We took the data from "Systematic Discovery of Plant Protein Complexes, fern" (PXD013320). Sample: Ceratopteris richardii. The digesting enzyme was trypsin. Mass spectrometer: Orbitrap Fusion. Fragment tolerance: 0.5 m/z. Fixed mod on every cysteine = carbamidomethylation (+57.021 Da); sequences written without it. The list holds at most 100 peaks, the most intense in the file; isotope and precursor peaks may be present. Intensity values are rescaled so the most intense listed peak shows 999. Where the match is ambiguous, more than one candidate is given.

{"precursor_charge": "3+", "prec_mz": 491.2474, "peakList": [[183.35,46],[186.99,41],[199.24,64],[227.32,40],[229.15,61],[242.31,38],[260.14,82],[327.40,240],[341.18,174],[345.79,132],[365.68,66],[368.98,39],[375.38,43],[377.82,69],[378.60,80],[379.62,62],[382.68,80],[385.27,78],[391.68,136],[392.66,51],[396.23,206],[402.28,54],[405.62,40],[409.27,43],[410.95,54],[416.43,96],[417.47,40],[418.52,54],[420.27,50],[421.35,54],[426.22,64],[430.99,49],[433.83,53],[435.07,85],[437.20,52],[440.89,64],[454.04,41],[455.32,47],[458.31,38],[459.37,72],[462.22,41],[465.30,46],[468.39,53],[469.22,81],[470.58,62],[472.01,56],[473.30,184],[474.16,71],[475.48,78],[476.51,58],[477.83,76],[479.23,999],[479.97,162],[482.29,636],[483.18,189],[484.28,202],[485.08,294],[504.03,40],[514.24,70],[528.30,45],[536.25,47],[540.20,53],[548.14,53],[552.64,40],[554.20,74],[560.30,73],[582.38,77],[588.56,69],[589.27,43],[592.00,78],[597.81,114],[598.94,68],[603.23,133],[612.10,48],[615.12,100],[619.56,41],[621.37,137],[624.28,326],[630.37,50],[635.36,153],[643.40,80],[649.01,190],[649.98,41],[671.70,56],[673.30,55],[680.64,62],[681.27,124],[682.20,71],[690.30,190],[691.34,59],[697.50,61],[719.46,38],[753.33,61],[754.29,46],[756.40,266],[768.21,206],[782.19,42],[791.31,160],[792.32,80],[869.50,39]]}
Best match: DSEHIVTSLDDLK 0.99
Molecular formula: C62H102N16O25; Monoisotopic mass: 1470.7202 Da; Error: +0.1 ppm; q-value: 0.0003; Protein match: peptidylprolyl isomerase (KP509_28G003400, A0A8T2RAL0); Location: 172-184
Peaks accounted for: {"260.14": "y2", "603.23": "y5", "690.30": "y6", "345.79": "y6^2+", "791.31": "y7", "396.23": "y7^2+", "635.36": "y11^2+", "469.22": "b4", "681.27": "b6", "341.18": "b6^2+", "391.68": "b7^2+", "435.07": "b8^2+", "597.81": "b11-H2O^2+", "682.20": "b6 M+1", "691.34": "y6 M+1", "792.32": "y7 M+1"}